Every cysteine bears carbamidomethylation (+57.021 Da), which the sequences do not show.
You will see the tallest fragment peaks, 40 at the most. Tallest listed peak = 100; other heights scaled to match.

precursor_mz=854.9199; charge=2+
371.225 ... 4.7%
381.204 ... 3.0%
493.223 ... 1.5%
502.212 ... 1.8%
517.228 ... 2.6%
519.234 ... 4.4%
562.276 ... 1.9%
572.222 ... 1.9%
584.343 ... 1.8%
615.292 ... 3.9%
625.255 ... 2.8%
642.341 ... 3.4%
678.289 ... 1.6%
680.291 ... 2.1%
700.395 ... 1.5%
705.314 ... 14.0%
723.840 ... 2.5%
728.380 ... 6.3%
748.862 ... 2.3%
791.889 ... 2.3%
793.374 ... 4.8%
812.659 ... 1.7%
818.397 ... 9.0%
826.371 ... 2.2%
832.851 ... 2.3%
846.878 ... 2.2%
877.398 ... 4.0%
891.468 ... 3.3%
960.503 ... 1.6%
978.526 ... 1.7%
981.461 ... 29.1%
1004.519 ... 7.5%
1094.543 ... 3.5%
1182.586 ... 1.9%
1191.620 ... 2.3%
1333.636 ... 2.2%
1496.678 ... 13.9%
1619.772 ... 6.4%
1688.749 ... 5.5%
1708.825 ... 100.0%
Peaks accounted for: 519.234: y5 | 705.314: y6 | 818.397: y7 | 981.461: y8 | 1094.543: y9 | 1496.678: y13 | 615.292: b6 | 728.380: b7 | 1004.519: b9 | 502.212: y5-NH3 | 1708.825: prec | 493.223: internal-SEIY
Matches:
1) LVGESEIYLWGGEEK	0.90
Monoisotopic mass: 1707.8356 Da
Mass error: -6.0 ppm
Matched intensity: 72%
Backbone bonds with an ion: 6 of 14
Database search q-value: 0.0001
Taxon: Periconia digitata
Neutral mass: 1707.825 Da

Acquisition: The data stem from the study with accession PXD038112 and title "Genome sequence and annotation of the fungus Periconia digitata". Sample origin: Periconia digitata. Recorded for this sample: strain: Y3 (CNCM I-4278); material: mycelium. Cleaved with trypsin. Acquired on timsTOF Pro.